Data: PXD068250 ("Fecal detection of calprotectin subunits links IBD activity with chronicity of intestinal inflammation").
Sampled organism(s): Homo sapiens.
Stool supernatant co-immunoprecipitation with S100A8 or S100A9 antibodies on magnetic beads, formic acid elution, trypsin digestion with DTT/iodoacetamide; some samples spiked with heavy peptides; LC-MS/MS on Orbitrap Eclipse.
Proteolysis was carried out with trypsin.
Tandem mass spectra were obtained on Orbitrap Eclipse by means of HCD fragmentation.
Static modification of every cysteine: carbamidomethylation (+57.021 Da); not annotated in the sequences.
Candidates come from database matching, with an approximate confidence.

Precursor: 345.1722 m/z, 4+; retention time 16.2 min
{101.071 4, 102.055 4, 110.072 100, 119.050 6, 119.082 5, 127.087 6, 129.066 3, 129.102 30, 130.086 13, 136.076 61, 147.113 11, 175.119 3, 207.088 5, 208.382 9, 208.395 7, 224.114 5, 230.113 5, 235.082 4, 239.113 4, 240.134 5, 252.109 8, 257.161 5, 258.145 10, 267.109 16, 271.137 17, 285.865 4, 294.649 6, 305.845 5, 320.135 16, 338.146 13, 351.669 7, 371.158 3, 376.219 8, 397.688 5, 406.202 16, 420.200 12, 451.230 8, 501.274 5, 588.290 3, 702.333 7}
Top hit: HEALHNHYTQK
Reliability: almost certain, 99%
Other possibilities: none in contention
Formula: C60H88N20O18; Monoisotopic mass: 1376.6585 Da; Error: +0.8 ppm; Matched intensity: 77%; Bond coverage: 8 of 10; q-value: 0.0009; Precursor neutral mass: 1376.660 Da; Stretches of unproven order: H1-E2, T9-Q10
Fragment matches: [(101.071, "imm(Q)"), (102.055, "imm(E)"), (110.072, "imm(H)"), (129.102, "y1-H2O"), (130.086, "y1-NH3"), (136.076, "imm(Y)"), (147.113, "y1"), (224.114, "int. HN-CO"), (230.113, "int. TQ"), (239.113, "a2"), (252.109, "int. HN"), (257.161, "y2-H2O"), (258.145, "y2-NH3"), (267.109, "b2"), (294.649, "b5++"), (320.135, "b3-H2O"), (338.146, "b3"), (351.669, "b6++"), (376.219, "y3"), (420.200, "b7++"), (451.230, "b4"), (588.290, "b5"), (702.333, "b6")]